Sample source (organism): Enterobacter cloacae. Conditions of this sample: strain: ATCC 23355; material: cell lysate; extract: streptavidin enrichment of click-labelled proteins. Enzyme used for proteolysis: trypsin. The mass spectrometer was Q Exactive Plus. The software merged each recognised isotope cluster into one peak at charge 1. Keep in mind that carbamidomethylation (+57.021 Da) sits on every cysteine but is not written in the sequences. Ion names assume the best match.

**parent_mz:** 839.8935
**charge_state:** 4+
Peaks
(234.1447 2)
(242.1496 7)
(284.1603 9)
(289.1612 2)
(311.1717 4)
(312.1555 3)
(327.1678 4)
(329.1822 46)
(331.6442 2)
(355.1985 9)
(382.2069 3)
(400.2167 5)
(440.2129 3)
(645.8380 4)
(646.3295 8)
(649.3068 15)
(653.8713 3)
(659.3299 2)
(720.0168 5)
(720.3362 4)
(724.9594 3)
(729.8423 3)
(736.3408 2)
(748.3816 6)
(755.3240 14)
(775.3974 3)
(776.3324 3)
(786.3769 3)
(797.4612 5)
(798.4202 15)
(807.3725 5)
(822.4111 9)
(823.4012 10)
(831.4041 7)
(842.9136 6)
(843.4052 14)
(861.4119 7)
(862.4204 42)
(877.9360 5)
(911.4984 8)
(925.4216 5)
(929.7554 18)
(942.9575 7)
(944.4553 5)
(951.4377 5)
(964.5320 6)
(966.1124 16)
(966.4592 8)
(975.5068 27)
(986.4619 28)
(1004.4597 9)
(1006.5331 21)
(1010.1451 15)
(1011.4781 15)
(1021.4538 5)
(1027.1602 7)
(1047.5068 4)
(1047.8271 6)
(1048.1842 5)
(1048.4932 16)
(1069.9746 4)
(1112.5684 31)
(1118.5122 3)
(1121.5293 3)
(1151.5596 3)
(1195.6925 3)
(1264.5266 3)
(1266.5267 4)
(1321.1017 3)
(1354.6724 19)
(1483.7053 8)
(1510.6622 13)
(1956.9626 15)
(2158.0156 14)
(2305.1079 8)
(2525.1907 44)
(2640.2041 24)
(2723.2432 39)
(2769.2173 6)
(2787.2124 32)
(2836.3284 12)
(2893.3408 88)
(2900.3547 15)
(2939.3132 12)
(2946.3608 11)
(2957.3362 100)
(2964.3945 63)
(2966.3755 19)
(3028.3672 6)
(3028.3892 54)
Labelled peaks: 242.15 = internal LAG | 289.16 = y2 | 311.17 = b3-H2O | 312.16 = b3-NH3 | 329.18 = b3 | 382.21 = b4-H2O | 400.22 = b4 | 440.21 = b5-NH3 | 649.31 = y5 | 720.02 = y19 3+ | 748.38 = y6 | 798.42 = y7-CH4SO | 823.40 = y21 3+ | 862.42 = y7 | 877.94 = y16 2+ | 929.76 = y24 3+ | 975.51 = y8 | 986.46 = y26 3+ | 1010.15 = y27 3+ | 1021.45 = b19-H2O 2+ | 1047.83 = y28 3+ | 1112.57 = y9 | 1354.67 = y12 | 1483.71 = y13 | 1956.96 = y18-CH4SO | 2158.02 = y19 | 2305.11 = y20 | 2525.19 = y22 | 2640.20 = y23 | 2723.24 = y24-CH4SO | 2769.22 = y24-H2O | 2787.21 = y24 | 2836.33 = y25-CH4SO | 2893.34 = y26-CH4SO | 2900.35 = y25 | 2939.31 = y26-H2O | 2957.34 = y26 | 2964.39 = y27-CH4SO | 3028.39 = y27
Leading candidate: TNLAGLM[+15.9949]DGYFHHEASIEGGQHLNVNVM[+15.9949]NR (prob. 0.99)
Modifications: oxidation on M7 and oxidation on M28
Molecular formula: C142H218N44O47S2
Monoisotopic mass: 3355.5462 Da
Precursor error: -0.4 ppm
Intensity explained: 71%
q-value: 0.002
Observed mass: 3355.545 Da